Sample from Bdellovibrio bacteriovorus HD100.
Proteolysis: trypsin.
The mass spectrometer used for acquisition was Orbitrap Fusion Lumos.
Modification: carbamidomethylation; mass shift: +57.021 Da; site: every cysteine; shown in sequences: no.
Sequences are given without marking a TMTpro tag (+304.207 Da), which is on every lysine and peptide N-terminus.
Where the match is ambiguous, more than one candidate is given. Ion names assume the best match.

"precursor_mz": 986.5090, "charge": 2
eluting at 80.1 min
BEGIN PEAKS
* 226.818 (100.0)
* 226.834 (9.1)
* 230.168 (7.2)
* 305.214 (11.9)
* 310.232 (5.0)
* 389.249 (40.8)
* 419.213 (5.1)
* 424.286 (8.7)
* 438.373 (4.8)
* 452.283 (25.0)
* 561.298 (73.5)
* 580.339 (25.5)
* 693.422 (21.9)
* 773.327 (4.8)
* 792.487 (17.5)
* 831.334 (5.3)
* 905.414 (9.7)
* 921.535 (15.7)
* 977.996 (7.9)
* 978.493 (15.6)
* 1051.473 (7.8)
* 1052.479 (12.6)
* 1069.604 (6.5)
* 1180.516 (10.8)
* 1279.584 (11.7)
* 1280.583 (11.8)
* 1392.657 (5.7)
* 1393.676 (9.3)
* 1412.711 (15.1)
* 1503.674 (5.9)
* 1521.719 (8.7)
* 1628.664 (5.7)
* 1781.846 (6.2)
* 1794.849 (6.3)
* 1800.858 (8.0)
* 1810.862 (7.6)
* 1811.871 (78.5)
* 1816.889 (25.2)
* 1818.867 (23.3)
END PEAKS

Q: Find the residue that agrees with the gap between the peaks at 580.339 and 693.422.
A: The separation is 113.083, consistent with leucine or isoleucine (L/I) at residue mass 113.084.

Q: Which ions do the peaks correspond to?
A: 389.249 -> y3 +TLR; 561.298 -> y5 +GD; 1051.473 -> y9; 1180.516 -> y10 +E; 1279.584 -> y11 +V; 1392.657 -> y12 +L; 452.283 -> b1 +F; 580.339 -> b2 +Q; 693.422 -> b3 +L; 792.487 -> b4 +V; 921.535 -> b5 +E; 424.286 -> a1; 977.996 -> precursor-17^2+; 305.214 -> whole tag; 978.493 -> precursor-17^2+ isotope; 1280.583 -> y11 isotope

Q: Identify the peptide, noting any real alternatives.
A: FQLVEFNNDGDTLR, probability 99%

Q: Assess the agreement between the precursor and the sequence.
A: Theoretical m/z 986.5084; mass error +0.6 ppm.